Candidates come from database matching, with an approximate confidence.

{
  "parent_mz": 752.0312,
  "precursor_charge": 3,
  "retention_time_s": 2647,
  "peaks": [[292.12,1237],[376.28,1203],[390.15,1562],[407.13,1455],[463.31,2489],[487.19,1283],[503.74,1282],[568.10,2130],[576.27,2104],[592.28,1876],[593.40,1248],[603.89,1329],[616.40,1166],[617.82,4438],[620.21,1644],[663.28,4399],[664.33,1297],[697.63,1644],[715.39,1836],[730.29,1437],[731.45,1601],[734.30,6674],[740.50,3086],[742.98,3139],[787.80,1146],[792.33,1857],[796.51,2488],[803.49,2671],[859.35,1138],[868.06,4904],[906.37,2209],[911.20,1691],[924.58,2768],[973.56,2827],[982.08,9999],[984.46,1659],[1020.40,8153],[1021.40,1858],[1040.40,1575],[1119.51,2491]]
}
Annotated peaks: y5 = 576.27, y6 = 663.28, y7 = 792.33, y8 = 906.37, y9 = 1020.40, y10 = 1119.51, y12(2+) = 803.49, y13(2+) = 868.06, y14(2+) = 924.58, y15(2+) = 982.08, b2 = 292.12, b3 = 407.13, b6(2+) = 503.74, b8(2+) = 617.82, b11(2+) = 796.51, b16(2+) = 1040.40, y3 or b3-17 = 390.15, y6 M+1 = 664.33, y9 M+1 = 1021.40
Best hit: YQDIEK[+229.1629]EVNNESGESQR - firm, 99%
Theoretical neutral mass: 2253.0712 Da
Mass error: +0.2 ppm
Observed mass: 2253.072 Da
Stretches of unproven order: Y1-Q2, G13-Q16

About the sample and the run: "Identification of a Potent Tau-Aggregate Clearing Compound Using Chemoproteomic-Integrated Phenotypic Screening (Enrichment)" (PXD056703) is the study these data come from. The sample under study is from Homo sapiens. Sample details: strain: SH-SY5Y; material: cell lysate; extract: streptavidin enrichment of probe-labelled proteins. Proteolysis: trypsin. The peptide ions were fragmented by CID; the mass spectrometer was Orbitrap Fusion Lumos. Expect fragment mass errors of up to 0.5 m/z.